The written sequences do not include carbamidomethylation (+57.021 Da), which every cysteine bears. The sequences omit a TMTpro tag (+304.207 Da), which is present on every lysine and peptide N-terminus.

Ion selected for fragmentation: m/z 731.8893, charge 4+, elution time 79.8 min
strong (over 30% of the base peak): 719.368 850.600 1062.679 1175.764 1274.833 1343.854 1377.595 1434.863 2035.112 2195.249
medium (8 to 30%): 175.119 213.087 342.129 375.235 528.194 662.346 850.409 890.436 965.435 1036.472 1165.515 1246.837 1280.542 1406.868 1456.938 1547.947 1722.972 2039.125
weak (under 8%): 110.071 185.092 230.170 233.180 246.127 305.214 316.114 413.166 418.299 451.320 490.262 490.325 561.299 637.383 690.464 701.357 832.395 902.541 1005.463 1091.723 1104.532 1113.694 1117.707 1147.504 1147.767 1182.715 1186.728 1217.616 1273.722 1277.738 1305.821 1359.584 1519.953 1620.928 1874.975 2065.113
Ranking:
  LKPDIVCIPDEADMGTADSLR (0.99)
Mods: only the fixed ones
Calculated mass: 2923.5280 Da
Precursor error: +0.0 ppm
Species: Rattus norvegicus
Stretches of unproven order: P3-D4, S19-L20
Peak annotations: 175.119 [y1] | 185.092 [internal PD-28] | 213.087 [internal PD] | 305.214 [tag ion] | 316.114 [internal DEA] | 342.129 [internal PDE] | 375.235 [y3] | 413.166 [internal PDEA] | 418.299 [b1] | 490.262 [y4] | 528.194 [internal PDEAD] | 561.299 [y5] | 662.346 [y6] | 701.357 [y7-18] | 719.368 [y7] | 832.395 [y8-18] | 850.409 [y8] | 850.600 [b2] | 965.435 [y9] | 1036.472 [y10] | 1062.679 [b4] | 1147.504 [y11-18] | 1147.767 [a5] | 1165.515 [y11] | 1175.764 [b5] | 1246.837 [a6] | 1274.833 [b6] | 1280.542 [y12] | 1359.584 [y13-18] | 1377.595 [y13] | 1406.868 [a7] | 1434.863 [b7] | 1519.953 [a8] | 1547.947 [b8]

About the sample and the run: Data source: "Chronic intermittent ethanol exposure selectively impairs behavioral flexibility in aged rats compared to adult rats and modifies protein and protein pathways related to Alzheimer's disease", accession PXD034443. Source organism: Rattus norvegicus. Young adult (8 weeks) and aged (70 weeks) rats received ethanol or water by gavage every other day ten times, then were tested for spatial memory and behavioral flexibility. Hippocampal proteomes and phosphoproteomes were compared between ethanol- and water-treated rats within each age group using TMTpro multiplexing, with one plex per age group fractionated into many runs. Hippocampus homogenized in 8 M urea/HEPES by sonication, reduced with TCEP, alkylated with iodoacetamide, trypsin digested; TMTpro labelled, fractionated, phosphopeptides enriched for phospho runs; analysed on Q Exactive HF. Proteins were subjected to digestion with trypsin. Acquisition was done on Q Exactive HF.